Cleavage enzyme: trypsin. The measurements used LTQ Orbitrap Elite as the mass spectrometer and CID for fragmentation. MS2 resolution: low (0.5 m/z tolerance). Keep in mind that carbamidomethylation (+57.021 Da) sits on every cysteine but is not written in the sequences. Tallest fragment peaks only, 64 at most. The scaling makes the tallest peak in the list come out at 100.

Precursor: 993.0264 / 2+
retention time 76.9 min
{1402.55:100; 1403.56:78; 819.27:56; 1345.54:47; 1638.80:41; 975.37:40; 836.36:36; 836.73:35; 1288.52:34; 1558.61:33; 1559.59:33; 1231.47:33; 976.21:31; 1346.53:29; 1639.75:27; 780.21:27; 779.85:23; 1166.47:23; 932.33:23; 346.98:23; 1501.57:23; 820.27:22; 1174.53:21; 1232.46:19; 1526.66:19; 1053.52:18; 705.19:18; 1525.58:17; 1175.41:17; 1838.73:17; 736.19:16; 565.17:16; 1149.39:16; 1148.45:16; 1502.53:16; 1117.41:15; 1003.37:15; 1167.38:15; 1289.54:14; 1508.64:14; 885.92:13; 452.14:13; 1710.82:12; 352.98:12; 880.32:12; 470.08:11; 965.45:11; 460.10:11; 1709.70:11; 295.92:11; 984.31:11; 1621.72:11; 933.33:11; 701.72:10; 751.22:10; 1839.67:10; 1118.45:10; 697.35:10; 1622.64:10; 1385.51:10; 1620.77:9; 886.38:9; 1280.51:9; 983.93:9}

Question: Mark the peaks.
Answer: 346.98: y3, 460.10: y4, 565.17: b6-H2O, 697.35: b8, 701.72: y15^2, 705.19: y6, 751.22: y16^2, 779.85: y17^2, 819.27: y7, 820.27: y7 isotope, 836.36: y18^2, 885.92: y19^2, 932.33: y8, 933.33: y8 isotope, 965.45: b12-NH3, 983.93: parent-H2O^2, 1003.37: y9, 1053.52: b13, 1117.41: y10, 1118.45: y10 isotope, 1148.45: b14-H2O, 1166.47: b14, 1167.38: b14 isotope, 1174.53: y11, 1175.41: y11 isotope, 1231.47: y12, 1232.46: y12 isotope, 1280.51: b15, 1288.52: y13, 1289.54: y13 isotope, 1345.54: y14, 1346.53: y14 isotope, 1385.51: y15-NH3, 1402.55: y15, 1403.56: y15 isotope, 1501.57: y16, 1502.53: y16 isotope, 1508.64: b17-NH3, 1525.58: b17, 1526.66: b17 isotope, 1558.61: y17, 1559.59: y17 isotope, 1620.77: b18-H2O, 1621.72: b18-NH3, 1622.64: b18-NH3 isotope, 1638.80: b18, 1639.75: b18 isotope, 1709.70: b19, 1710.82: b19 isotope, 1838.73: b20, 1839.67: b20 isotope

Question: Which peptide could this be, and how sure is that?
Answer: ITVIGVGGGGGNAINNMIAEK (99%)

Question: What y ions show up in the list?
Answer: y3, y4, y6, y7, y8, y9, y10, y11, y12, y13, y14, y15, y16, y17, y18 and y19.

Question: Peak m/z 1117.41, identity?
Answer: m/z 1117.41 corresponds to y10, i.e. the last 10 residues (NAINNMIAEK), charge 1+.

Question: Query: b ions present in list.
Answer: b8, b13, b14, b15, b17, b18, b19 and b20.